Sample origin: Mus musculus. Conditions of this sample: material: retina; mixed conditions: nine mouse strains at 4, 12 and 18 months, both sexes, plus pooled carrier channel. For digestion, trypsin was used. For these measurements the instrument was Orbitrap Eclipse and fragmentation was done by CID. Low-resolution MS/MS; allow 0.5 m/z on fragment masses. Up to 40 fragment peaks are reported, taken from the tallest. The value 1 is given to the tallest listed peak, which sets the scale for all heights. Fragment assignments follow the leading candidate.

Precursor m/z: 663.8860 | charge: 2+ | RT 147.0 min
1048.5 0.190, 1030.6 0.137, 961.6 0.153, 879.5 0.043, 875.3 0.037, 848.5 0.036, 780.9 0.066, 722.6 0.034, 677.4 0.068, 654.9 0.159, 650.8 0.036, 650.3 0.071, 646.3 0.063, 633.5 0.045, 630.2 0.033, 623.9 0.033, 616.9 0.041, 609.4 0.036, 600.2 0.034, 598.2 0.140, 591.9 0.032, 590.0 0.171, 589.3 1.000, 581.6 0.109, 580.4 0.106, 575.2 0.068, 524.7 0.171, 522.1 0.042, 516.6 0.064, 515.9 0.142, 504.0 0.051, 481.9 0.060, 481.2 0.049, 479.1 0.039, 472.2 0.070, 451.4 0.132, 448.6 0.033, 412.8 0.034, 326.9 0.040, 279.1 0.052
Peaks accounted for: 279.1 -> y_2, 580.4 -> y_5, 677.4 -> y_6, 650.3 -> b_3, 848.5 -> b_5, 961.6 -> b_6, 1048.5 -> b_7, 1030.6 -> b_7-H2O, 654.9 -> p-H2O 2+
Best hit: [TMTpro]-LMTPTLSFL
Match confidence: 99%
Competing matches: none close
Elemental formula: C56[13C]7H104N10[15N]2O16S | Matched intensity: 25% | Bond coverage: 5 of 8 | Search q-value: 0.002 | From protein: MAP7 domain-containing protein 1 (Map7d1, A2AJI0) | Position in protein: 302-310 | Organism: Mus musculus | Measured neutral mass: 1325.757 Da | Residues whose order the peaks leave open: L1-T3, F8-L9